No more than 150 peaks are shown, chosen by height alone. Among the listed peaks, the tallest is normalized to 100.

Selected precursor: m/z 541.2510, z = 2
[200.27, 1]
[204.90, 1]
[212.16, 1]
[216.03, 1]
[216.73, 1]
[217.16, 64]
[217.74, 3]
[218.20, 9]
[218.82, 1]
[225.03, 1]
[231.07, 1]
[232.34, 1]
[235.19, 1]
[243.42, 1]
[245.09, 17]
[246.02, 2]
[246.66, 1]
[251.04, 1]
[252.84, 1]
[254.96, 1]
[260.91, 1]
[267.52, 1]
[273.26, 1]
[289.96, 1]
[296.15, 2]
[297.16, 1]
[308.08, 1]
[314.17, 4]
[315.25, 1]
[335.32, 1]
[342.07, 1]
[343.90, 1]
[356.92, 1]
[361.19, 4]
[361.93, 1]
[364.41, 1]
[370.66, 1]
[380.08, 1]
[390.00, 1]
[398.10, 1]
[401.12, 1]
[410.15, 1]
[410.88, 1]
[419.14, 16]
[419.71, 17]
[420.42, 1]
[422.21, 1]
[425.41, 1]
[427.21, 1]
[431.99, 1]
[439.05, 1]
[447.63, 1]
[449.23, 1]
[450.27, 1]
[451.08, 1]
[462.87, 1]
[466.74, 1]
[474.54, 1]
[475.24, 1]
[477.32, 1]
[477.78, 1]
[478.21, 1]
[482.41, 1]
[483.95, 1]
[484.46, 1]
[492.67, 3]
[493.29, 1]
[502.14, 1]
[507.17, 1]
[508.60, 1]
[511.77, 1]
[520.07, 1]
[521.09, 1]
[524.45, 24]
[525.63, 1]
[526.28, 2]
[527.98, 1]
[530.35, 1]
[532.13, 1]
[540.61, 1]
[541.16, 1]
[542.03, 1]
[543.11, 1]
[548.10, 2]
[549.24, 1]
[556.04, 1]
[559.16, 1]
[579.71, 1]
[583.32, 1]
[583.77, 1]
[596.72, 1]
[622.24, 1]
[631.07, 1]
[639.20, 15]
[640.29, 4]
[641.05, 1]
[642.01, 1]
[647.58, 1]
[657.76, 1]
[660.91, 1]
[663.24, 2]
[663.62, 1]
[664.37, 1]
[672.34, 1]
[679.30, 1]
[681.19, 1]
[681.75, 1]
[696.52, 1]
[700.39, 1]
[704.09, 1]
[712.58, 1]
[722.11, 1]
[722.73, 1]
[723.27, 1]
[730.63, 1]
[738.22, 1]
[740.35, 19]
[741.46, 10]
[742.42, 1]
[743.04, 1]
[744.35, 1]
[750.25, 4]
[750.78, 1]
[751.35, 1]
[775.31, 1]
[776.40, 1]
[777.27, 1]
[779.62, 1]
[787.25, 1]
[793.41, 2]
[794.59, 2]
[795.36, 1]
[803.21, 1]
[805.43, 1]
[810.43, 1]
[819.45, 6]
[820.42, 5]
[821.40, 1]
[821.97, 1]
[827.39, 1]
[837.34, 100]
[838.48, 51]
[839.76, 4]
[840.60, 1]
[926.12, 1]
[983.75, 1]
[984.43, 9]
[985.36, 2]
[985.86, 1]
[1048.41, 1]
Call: PFPTDYADR (prob. 99%)
Modifications: none
Molecular formula: C49H68N12O16
Theoretical neutral mass: 1080.4876 Da
Mass error: -0.2 ppm
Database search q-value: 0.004
Neutral mass: 1080.487 Da
Cleavage: one end was not made by the enzyme
Peak identities:
y3+: 361.19
y5+: 639.20
y6+: 740.35
y7+: 837.34
y7++: 419.14
y8+: 984.43
y8++: 492.67
b2+: 245.09
y7-H2O+: 819.45
a2+: 217.16
a3+: 314.17
y5+ M+1: 640.29
y6+ M+1: 741.46
y7+ M+1: 838.48
y8+ M+1: 985.36

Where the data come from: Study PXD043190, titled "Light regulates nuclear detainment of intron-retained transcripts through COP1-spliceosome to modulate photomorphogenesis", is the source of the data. organism=Arabidopsis thaliana. Conditions of this sample: genotype: DCS6 overexpression (YFP tag); treatment: immunoprecipitation bait DCS6 (YFP tag). Protein cleavage by trypsin. Spectra were recorded on Orbitrap Fusion using HCD fragmentation. Expect fragment mass errors of up to 0.5 m/z.